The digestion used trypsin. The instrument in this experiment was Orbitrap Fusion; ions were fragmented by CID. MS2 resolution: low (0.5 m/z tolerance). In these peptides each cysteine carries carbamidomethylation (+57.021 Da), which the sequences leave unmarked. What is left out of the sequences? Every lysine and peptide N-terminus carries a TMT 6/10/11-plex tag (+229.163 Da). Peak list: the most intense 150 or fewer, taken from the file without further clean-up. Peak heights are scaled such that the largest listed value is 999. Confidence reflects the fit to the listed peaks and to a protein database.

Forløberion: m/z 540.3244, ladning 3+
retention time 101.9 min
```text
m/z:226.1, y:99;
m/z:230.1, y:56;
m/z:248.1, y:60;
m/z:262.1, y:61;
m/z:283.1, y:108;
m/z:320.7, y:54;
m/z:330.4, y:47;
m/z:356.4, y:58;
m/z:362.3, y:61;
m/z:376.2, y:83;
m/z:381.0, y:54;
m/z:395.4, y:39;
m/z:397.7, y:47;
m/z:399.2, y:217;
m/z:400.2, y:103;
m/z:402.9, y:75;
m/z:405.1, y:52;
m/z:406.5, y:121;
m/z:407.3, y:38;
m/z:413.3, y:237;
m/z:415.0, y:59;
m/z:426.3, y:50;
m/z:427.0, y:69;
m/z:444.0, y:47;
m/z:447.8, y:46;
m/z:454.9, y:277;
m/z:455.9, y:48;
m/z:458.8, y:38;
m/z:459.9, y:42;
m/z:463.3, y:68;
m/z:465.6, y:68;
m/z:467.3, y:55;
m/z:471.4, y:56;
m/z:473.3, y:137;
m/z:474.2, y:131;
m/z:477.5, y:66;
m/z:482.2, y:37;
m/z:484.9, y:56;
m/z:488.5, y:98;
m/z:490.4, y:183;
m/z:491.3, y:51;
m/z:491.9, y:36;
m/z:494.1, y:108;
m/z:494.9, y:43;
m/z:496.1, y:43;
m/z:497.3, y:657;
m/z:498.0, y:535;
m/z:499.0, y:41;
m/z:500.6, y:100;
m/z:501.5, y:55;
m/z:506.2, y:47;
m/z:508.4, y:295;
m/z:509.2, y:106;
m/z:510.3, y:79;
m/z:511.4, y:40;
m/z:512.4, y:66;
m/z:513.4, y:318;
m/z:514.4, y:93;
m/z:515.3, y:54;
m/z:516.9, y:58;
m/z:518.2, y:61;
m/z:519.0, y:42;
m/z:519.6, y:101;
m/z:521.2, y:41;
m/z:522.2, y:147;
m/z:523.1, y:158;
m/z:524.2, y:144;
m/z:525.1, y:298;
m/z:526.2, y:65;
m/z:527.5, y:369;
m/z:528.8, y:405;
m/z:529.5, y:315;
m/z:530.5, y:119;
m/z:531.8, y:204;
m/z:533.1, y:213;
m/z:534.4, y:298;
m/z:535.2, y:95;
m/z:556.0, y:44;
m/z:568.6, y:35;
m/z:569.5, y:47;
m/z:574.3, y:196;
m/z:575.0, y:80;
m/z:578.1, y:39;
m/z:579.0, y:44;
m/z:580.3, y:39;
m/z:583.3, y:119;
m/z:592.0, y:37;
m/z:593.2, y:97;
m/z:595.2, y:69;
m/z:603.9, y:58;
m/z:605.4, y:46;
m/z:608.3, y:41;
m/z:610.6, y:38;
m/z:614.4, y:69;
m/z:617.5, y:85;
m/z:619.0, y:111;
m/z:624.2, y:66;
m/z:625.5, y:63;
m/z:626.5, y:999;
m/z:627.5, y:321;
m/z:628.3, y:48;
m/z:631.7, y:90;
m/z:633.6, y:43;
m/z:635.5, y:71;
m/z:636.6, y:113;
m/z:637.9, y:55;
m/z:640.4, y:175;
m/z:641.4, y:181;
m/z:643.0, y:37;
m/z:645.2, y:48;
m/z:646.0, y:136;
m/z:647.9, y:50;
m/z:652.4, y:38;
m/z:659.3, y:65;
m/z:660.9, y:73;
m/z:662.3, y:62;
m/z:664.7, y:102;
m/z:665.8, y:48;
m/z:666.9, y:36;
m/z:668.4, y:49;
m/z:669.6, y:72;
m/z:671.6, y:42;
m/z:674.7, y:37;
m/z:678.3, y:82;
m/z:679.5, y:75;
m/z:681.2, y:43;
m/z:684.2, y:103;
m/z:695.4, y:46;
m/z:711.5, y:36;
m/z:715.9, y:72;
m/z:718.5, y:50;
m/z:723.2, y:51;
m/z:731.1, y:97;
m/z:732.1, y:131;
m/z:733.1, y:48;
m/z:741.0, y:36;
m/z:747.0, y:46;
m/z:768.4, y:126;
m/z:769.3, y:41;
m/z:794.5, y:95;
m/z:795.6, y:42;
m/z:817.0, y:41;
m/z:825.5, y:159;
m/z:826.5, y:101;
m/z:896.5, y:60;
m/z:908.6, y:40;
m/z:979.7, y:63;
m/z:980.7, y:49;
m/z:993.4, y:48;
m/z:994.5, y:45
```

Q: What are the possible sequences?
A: VALLPAGGALQHSR, 0.99

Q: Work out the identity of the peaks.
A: [(262.1, "y2"), (399.2, "y3"), (527.5, "y4"), (640.4, "y5"), (711.5, "y6"), (768.4, "y7"), (825.5, "y8"), (413.3, "y8++"), (896.5, "y9"), (497.3, "y10++"), (646.0, "y13++"), (513.4, "b3"), (626.5, "b4"), (794.5, "b6"), (908.6, "b8"), (454.9, "b8++"), (979.7, "b9"), (490.4, "b9++"), (534.4, "p-H2O+++"), (514.4, "b3 isotope"), (627.5, "b4 isotope"), (769.3, "y7 isotope"), (795.6, "b6 isotope"), (826.5, "y8 isotope"), (980.7, "b9 isotope")]